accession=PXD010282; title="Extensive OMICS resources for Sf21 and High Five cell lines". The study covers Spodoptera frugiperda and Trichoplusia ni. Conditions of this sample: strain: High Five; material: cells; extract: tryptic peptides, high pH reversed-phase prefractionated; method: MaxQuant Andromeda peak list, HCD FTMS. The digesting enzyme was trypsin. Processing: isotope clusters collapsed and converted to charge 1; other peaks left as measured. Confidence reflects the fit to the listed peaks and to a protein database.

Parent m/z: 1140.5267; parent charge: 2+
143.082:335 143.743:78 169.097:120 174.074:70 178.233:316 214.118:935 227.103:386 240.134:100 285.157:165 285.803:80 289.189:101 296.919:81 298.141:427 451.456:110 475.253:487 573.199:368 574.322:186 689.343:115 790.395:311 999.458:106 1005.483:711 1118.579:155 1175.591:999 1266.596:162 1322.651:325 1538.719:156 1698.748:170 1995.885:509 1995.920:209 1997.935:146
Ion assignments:
mz,ion
143.082,b2
169.097,int(AP)
214.118,b3
227.103,int(PE)
240.134,int(AAP)
285.157,b4
289.189,y3
298.141,int(APE)
475.253,y5
573.199,int(PEAC[Carbamidomethyl]D)
574.322,y6
689.343,y7
790.395,y8
1005.483,y10
1118.579,y11
1175.591,y12
1322.651,y13
1538.719,y15
1698.748,y16
1995.885,y19
Ranked matches:
1. AAAAPEAC[Carbamidomethyl]DTFGLSQTDVGEAAK, 99%
Modifications: carbamidomethylation on C8; Precursor error: +0.6 ppm; Matched intensity: 84%; Bonds covered: 14 of 22; Protein's organism: Trichoplusia ni; Neutral mass: 2279.039 Da